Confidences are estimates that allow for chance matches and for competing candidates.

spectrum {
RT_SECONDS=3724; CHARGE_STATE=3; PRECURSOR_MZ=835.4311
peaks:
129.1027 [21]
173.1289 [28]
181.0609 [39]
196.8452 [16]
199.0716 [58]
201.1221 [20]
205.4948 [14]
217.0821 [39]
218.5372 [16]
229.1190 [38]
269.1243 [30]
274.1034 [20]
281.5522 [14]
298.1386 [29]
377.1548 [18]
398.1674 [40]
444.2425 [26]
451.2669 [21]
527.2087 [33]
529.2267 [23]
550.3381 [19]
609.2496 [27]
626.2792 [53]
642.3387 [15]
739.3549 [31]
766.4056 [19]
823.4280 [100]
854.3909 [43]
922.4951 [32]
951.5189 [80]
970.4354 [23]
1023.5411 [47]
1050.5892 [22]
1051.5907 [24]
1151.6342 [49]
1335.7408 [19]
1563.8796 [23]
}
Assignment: ESVPGNEEVIDAITVGSEVLYRK, probability 55%; KESVPGNEEVIDAITVGSEVLYR, probability 35%
Another sequence also explains some of the peaks.
Neutral mass: 2503.271 Da
Fragment matches (first sequence): 129.1027 [y1-H2O+] | 199.0716 [b2-H2O+] | 217.0821 [b2+] | 269.1243 [int PGN] | 274.1034 [int GSE] | 298.1386 [b3-H2O+] | 398.1674 [int PGNE] | 527.2087 [int PGNEE] | 626.2792 [int PGNEEV] | 951.5189 [y8+] | 1050.5892 [y9+] | 1051.5907 [y9+ M+1] | 1151.6342 [y10+] | 1335.7408 [y12+] | 1563.8796 [y14+]

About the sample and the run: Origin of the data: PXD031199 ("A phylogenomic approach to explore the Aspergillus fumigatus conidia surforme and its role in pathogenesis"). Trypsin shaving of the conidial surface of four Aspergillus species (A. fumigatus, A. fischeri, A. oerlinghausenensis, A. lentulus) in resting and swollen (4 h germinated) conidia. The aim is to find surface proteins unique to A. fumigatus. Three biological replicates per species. Protease for the digest: trypsin. Instrument of acquisition: Q Exactive HF.